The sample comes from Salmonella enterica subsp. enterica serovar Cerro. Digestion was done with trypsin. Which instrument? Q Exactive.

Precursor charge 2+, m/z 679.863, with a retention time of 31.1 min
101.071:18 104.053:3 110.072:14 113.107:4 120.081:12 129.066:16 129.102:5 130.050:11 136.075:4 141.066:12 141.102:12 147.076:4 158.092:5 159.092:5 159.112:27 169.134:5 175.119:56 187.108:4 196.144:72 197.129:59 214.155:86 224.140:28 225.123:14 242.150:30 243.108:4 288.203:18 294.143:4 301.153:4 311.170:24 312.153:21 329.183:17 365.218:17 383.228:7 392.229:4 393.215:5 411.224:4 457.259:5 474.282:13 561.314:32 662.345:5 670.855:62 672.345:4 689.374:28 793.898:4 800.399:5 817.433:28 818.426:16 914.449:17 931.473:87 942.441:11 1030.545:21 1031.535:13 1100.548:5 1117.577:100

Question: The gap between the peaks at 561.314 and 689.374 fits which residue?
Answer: It works out to 128.060, which fits glutamine (Q) (residue mass 128.059).

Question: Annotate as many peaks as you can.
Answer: 175.12 y1 +R; 288.20 y2 +L; 474.28 y3 +W; 561.31 y4 +S; 689.37 y5 +Q; 817.43 y6 +Q; 931.47 y7 +N; 1030.55 y8 +V; 1117.58 y9 +S; 242.15 b2 +QL; 329.18 b3 +S; 158.09 y1-NH3; 457.26 y3-NH3; 672.35 y5-NH3; 800.40 y6-NH3; 914.45 y7-NH3; 1100.55 y9-NH3; 224.14 b2-H2O; 225.12 b2-NH3; 311.17 b3-H2O; 312.15 b3-NH3; 411.22 b4-NH3; 101.07 a1; 214.16 a2; 670.86 precursor-H2O(2+); 159.11 internal SV-CO; 187.11 internal SV; 243.11 internal NQ; 301.15 internal SVN; 159.09 immonium W

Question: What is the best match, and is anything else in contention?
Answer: QLSVNQQSWLR
Est. probability: 99%

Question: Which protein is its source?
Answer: Polyphosphate kinase (ppk, O86090, Salmonella typhimurium), residues 114 to 124 (other genes whose proteins hold it: 4).